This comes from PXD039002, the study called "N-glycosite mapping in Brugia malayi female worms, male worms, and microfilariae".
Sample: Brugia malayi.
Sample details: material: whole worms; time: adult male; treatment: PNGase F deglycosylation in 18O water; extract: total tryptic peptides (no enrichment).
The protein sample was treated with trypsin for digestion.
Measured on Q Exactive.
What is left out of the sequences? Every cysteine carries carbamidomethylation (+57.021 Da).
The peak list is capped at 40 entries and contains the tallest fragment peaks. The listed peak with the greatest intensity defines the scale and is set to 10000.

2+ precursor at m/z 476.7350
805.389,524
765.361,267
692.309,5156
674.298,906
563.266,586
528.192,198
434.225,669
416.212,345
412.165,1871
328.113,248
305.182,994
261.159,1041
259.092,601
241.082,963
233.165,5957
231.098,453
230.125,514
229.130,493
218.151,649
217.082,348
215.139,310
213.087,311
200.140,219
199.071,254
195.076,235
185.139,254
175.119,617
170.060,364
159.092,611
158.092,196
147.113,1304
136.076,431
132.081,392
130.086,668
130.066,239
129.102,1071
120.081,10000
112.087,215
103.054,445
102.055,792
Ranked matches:
1) FIEEESAK - very strong, 99%
Molecular formula: C42H65N9O16 | Theoretical neutral mass: 951.4549 Da | Intensity explained: 80% | Cleavages seen: 7 of 7 | Source protein: BMA-CYC-2.2 (Bma-cyc-2.2, A0A0K0J057) | Position in protein: 101-108 | Organism: Brugia malayi
Peak assignments:
805.389,524 (y7)
765.361,267 (unassigned)
692.309,5156 (y6)
674.298,906 (y6-H2O)
563.266,586 (y5)
528.192,198 (unassigned)
434.225,669 (y4)
416.212,345 (y4-H2O)
412.165,1871 (unassigned)
328.113,248 (unassigned)
305.182,994 (y3)
261.159,1041 (b2)
259.092,601 (internal-EE)
241.082,963 (internal-EE-H2O)
233.165,5957 (a2)
231.098,453 (internal-EE-CO)
230.125,514 (unassigned)
229.130,493 (unassigned)
218.151,649 (y2)
217.082,348 (internal-ES)
215.139,310 (unassigned)
213.087,311 (unassigned)
200.140,219 (y2-H2O)
199.071,254 (internal-ES-H2O)
195.076,235 (unassigned)
185.139,254 (unassigned)
175.119,617 (unassigned)
170.060,364 (unassigned)
159.092,611 (unassigned)
158.092,196 (unassigned)
147.113,1304 (y1)
136.076,431 (unassigned)
132.081,392 (unassigned)
130.086,668 (y1-NH3)
130.066,239 (unassigned)
129.102,1071 (y1-H2O)
120.081,10000 (imm(F))
112.087,215 (unassigned)
103.054,445 (unassigned)
102.055,792 (imm(E))